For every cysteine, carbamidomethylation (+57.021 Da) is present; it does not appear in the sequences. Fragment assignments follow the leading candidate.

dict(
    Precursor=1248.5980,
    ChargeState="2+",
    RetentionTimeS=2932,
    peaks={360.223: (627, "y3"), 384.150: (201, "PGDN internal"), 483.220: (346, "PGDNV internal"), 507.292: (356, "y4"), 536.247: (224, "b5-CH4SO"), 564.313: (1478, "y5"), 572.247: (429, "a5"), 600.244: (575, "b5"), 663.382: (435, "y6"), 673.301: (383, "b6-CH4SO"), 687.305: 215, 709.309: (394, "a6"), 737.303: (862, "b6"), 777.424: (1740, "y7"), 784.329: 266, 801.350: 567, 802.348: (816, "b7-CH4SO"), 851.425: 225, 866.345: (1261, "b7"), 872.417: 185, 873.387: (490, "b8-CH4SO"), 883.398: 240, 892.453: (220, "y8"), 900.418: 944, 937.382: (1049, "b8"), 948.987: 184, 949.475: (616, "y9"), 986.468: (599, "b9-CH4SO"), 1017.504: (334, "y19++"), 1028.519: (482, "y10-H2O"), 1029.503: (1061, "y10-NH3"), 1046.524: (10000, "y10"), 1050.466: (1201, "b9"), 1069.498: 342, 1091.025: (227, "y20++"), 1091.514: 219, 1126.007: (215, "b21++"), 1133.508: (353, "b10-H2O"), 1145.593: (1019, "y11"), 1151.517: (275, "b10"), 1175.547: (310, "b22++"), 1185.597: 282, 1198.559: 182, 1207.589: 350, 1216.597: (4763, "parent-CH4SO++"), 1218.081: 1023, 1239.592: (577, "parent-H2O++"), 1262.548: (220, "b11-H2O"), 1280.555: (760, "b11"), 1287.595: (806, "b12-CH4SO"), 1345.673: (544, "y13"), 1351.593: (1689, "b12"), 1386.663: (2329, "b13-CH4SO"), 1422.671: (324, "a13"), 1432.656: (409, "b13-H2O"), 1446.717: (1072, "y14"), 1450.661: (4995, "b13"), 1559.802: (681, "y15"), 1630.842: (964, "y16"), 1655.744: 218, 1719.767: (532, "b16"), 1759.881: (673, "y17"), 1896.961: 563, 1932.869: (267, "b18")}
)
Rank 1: SVEM(ox)HHEALTEAVPGDNVGFNVK
Confidence in the match: 99%
Modifications: oxidation on M4; Calculated mass: 2495.1751 Da; Precursor mass error: +2.5 ppm; Matched intensity: 89%; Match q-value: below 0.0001; Observed mass: 2495.181 Da; Residues whose order the peaks leave open: S1-E3

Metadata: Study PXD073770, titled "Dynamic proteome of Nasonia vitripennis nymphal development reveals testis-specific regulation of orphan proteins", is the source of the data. Species sampled: Nasonia vitripennis. The protease used was trypsin. Data acquired on Q Exactive HF.